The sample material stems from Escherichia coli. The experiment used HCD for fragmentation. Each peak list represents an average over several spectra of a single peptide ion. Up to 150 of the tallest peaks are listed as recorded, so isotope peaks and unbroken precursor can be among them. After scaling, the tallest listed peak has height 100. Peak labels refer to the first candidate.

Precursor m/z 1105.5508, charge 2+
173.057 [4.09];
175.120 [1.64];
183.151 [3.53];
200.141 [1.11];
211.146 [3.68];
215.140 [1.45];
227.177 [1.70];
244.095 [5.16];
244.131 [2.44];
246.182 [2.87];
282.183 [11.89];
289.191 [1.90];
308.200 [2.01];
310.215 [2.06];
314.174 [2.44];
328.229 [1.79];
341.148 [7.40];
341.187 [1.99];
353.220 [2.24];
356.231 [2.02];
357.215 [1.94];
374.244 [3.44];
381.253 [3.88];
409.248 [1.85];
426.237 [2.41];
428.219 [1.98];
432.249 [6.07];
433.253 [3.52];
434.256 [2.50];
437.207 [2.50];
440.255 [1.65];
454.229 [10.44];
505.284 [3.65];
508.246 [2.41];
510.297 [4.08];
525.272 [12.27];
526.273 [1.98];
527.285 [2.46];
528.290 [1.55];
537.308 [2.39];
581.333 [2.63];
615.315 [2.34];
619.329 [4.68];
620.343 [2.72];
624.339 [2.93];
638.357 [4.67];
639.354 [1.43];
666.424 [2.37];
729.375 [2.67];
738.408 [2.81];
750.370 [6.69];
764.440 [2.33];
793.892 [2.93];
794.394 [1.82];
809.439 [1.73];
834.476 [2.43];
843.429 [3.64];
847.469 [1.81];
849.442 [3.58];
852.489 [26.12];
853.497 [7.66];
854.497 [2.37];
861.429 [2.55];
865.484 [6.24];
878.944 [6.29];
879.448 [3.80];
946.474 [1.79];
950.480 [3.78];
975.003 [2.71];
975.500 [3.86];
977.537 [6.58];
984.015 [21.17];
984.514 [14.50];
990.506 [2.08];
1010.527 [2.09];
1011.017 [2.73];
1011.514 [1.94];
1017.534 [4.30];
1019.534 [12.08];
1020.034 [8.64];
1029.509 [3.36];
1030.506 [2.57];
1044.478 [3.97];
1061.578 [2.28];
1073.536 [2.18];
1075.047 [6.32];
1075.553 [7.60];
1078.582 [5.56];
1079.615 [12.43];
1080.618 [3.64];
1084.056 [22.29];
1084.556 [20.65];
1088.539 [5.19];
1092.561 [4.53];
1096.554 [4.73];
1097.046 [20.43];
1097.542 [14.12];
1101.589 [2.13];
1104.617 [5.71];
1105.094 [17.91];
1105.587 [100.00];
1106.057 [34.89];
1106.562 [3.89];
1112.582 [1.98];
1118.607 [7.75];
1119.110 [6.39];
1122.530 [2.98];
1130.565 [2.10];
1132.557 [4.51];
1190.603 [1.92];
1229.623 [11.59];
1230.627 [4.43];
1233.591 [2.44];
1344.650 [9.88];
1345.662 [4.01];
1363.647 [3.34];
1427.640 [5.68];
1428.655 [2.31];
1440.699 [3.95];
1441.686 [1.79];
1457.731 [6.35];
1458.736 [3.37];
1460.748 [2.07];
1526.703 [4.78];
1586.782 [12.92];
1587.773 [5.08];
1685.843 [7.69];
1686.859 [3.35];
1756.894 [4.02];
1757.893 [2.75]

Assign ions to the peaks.
173.057 [b(1)]; 183.151 [int(PL-CO)]; 211.146 [int(PL)]; 244.095 [b(2)]; 244.131 [int(DK)]; 246.182 [y(2)]; 282.183 [int(APL)]; 341.148 [b(3)]; 353.220 [int(APLA)]; 356.231 [y(3)-H2O]; 357.215 [y(3)-NH3]; 374.244 [y(3)]; 381.253 [int(PLAV)]; 426.237 [a(4)]; 454.229 [b(4)]; 505.284 [y(4)]; 510.297 [int(PLAVE)]; 525.272 [b(5)]; 526.273 [b(5) M+1]; 615.315 [y(10)^2]; 619.329 [y(5)]; 620.343 [y(5) M+1]; 624.339 [b(6)]; 729.375 [y(12)^2]; 750.370 [y(6)]; 793.892 [y(13)^2]; 794.394 [y(13)^2 M+1]; 843.429 [y(14)^2]; 849.442 [y(7)]; 878.944 [y(15)^2]; 879.448 [y(15)^2 M+1]; 975.003 [y(17)-H2O^2]; 975.500 [y(17)-NH3^2]; 977.537 [y(8)]; 984.015 [y(17)^2]; 984.514 [y(17)^2 M+1]; 1010.527 [y(18)-H2O^2]; 1011.017 [y(18)-H2O^2 M+1]; 1011.514 [y(18)-H2O^2 M+2]; 1019.534 [y(18)^2]; 1020.034 [y(18)^2 M+1]; 1092.561 [y(9)]; 1096.554 [prec-H2O^2]; 1097.046 [prec-NH3^2]; 1097.542 [prec-NH3^2 M+1]; 1229.623 [y(10)]; 1230.627 [y(10) M+1]; 1233.591 [b(11)]; 1344.650 [y(11)]; 1345.662 [y(11) M+1]; 1440.699 [y(12)-NH3]; 1441.686 [y(12)-NH3 M+1]; 1457.731 [y(12)]; 1458.736 [y(12) M+1]; 1460.748 [b(13)]; 1586.782 [y(13)]; 1587.773 [y(13) M+1]; 1685.843 [y(14)]; 1686.859 [y(14) M+1]; 1756.894 [y(15)]; 1757.893 [y(15) M+1]

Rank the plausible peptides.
{"[Carbamyl]-EAPLAVELDHDKVMNMQVK": 0.99}